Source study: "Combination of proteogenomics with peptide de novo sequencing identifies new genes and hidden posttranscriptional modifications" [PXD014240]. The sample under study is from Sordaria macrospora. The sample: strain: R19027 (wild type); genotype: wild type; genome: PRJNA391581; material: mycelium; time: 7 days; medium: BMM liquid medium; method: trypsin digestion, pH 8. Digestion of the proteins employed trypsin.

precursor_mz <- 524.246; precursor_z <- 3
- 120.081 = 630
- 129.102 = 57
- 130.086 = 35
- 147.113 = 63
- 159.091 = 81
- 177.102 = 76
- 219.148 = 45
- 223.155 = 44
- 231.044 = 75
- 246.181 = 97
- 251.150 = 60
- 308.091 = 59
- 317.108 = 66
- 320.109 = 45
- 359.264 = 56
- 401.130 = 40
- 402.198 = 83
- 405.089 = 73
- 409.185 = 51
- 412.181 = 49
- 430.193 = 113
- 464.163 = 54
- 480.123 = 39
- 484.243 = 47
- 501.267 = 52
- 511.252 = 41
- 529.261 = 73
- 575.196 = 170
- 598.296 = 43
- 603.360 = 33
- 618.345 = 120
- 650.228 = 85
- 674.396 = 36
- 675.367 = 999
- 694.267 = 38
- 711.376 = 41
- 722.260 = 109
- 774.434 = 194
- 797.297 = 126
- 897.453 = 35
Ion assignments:
y1 147.113
y2 246.181
y3 359.264
y6 618.345
y7 675.367
y8 774.434
b2 480.123
b4 650.228
b5 797.297
y1-H2O 129.102
y1-NH3 130.086
b3-H2O 575.196
internal GGSD 317.108
immonium F 120.081
Match: C(gsh)AIGFVGGSDLVK [good]
Elemental formula: C66H107N17O23S2
Calculated monoisotopic mass: 1569.7167 Da
Source protein: Phosphomannomutase (SMACR_00611, A0A8S8ZKK7)
Protein positions: 49-61
Protein's organism: Sordaria macrospora
Precursor neutral mass: 1569.716 Da